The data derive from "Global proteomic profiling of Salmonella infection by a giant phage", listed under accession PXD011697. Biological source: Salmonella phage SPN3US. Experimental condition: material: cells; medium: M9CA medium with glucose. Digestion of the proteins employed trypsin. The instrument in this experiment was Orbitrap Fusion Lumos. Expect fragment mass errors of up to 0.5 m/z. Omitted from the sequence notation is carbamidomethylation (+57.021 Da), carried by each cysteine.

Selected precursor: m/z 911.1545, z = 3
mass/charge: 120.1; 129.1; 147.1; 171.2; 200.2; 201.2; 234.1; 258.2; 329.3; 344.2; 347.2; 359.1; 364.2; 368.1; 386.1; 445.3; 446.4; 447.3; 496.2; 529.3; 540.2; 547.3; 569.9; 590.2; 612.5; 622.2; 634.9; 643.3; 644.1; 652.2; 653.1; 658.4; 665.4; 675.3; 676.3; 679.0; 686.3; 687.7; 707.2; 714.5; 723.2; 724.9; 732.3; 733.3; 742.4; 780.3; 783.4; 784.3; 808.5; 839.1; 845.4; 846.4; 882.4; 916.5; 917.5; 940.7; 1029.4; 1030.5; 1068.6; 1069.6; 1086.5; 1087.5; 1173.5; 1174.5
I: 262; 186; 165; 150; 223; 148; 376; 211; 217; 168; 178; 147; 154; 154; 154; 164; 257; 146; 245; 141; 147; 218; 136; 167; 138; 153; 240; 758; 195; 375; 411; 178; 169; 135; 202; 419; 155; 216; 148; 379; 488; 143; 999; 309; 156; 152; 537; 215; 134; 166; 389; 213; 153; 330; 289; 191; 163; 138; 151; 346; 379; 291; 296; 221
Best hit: NPFHPFVTFDTAALSGLALGQTVLSK - near certain, 99%
Modified residues: none; Calculated mass: 2730.4381 Da; Precursor mass error: +1.3 ppm; Bonds covered: 15 of 25; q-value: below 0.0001; Residues whose order the peaks leave open: N1-F3, P5-T11, G16-L17, T22-V23
Fragment annotation: 147.1 [y1], 234.1 [y2], 347.2 [y3], 547.3 [y5], 675.3 [y6], 732.3 [y7], 845.4 [y8], 916.5 [y9], 1086.5 [y11], 1173.5 [y12], 359.1 [b3], 496.2 [b4], 652.2 [b11++], 687.7 [b12++], 723.2 [b13++], 780.3 [b14++], 1068.6 [y11-H2O], 714.5 [b13-H2O++ or y15++], 1029.4 [y10 or b20++], 120.1 [imm. F], 733.3 [y7 iso1], 846.4 [y8 iso1], 1174.5 [y12 iso1]